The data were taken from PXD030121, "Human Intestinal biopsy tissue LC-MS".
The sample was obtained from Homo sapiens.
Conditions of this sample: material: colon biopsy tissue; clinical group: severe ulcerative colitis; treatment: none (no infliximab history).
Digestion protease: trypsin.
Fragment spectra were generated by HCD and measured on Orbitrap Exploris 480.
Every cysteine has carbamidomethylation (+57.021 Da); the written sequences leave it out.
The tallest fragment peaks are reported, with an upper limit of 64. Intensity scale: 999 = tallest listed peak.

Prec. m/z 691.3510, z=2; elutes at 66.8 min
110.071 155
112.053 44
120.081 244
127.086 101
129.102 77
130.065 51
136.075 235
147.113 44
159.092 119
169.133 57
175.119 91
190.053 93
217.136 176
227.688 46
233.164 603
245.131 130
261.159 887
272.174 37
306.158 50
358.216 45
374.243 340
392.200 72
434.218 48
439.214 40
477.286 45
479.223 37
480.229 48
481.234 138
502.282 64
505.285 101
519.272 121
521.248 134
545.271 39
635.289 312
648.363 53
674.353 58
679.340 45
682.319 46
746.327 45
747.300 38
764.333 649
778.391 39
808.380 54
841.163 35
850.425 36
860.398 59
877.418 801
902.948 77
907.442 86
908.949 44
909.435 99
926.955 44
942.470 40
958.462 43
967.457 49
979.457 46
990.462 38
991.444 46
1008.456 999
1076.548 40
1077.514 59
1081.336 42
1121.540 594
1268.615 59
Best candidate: LFIMLENSQMR
Confidence in the match: confident, 99%
Other candidates: -
PTMs: none
Elemental formula: C60H100N16O17S2
Matched intensity: 73%
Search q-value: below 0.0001
Species: Homo sapiens
Precursor neutral mass: 1380.687 Da
Assignments:
- immonium F, 120.081
- y1, 175.119
- IM-CO internal, 217.136
- a2, 233.164
- IM internal, 245.131
- b2, 261.159
- y2, 306.158
- IML internal, 358.216
- b3, 374.243
- FIM internal, 392.200
- y3, 434.218
- y7^2, 439.214
- a4, 477.286
- b4, 505.285
- y4, 521.248
- y5, 635.289
- y6-H2O, 746.327
- y6-NH3, 747.300
- y6, 764.333
- y7-NH3, 860.398
- y7, 877.418
- y8-H2O, 990.462
- y8-NH3, 991.444
- y8, 1008.456
- b9, 1076.548
- y9, 1121.540
- y10, 1268.615